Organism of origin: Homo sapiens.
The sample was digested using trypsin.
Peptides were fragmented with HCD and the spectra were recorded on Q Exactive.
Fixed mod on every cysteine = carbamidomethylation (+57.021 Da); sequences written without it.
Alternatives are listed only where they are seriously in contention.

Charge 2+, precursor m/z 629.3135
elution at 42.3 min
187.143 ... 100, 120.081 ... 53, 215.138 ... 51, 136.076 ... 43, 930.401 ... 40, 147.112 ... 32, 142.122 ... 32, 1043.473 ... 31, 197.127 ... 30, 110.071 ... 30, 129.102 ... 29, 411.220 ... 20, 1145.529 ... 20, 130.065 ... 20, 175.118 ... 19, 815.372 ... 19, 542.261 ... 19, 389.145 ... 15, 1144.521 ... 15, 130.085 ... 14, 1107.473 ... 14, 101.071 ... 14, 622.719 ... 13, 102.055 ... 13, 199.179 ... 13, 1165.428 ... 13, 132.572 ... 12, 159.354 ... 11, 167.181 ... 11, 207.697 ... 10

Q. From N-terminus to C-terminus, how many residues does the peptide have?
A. 10 amino acid residues.

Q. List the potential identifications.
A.
- ITLDCIMTYK (near certain)

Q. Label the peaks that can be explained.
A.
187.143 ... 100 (a2+), 120.081 ... 53 (unassigned), 215.138 ... 51 (b2+), 136.076 ... 43 (immonium Y), 930.401 ... 40 (y7+), 147.112 ... 32 (y1+), 142.122 ... 32 (unassigned), 1043.473 ... 31 (y8+), 197.127 ... 30 (b2-H2O+), 110.071 ... 30 (unassigned), 129.102 ... 29 (y1-H2O+), 411.220 ... 20 (y3+), 1145.529 ... 20 (y9+ M+1), 130.065 ... 20 (unassigned), 175.118 ... 19 (unassigned), 815.372 ... 19 (y6+), 542.261 ... 19 (y4+), 389.145 ... 15 (int LDC), 1144.521 ... 15 (y9+), 130.085 ... 14 (y1-NH3+), 1107.473 ... 14 (unassigned), 101.071 ... 14 (unassigned), 622.719 ... 13 (unassigned), 102.055 ... 13 (unassigned), 199.179 ... 13 (unassigned), 1165.428 ... 13 (unassigned), 132.572 ... 12 (unassigned), 159.354 ... 11 (unassigned), 167.181 ... 11 (unassigned), 207.697 ... 10 (unassigned)

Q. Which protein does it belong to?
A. Small subunit processome component 20 homolog (UTP20, O75691), residues 955 to 964.

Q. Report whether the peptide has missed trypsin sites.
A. The peptide contains none.